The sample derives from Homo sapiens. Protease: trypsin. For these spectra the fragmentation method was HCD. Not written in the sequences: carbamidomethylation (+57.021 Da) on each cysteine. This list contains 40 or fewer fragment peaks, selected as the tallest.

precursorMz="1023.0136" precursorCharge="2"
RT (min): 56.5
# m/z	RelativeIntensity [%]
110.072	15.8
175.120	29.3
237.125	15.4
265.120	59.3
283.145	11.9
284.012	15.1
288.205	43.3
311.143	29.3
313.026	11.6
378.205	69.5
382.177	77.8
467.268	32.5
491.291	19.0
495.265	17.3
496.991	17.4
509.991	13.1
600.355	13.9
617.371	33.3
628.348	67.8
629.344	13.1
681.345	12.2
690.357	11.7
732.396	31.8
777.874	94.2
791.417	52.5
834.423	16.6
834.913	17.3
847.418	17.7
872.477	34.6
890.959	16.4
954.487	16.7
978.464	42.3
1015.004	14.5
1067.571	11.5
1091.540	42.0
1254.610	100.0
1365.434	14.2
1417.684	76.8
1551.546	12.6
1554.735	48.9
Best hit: TYIIHYYLMDDTVEIR (very high, 99%)
Formula: C94H141N21O28S | Precursor error: +7.4 ppm | Bond coverage: 12 of 15 | Organism: Homo sapiens | Neutral mass: 2044.013 Da
Fragment matches:
ion	m/z
y10	1254.610
y12^2+	777.874
y11	1417.684
b3	378.205
b5	628.348
b2	265.120
b6	791.417
y12	1554.735
y2	288.205
y8	978.464
y9	1091.540
y5	617.371
y6	732.396
y1	175.120
b4	491.291
y7	847.418
b7	954.487
y13^2+	834.423
y14^2+	890.959
immonium H	110.072
a2	237.125
a5	600.355
b8	1067.571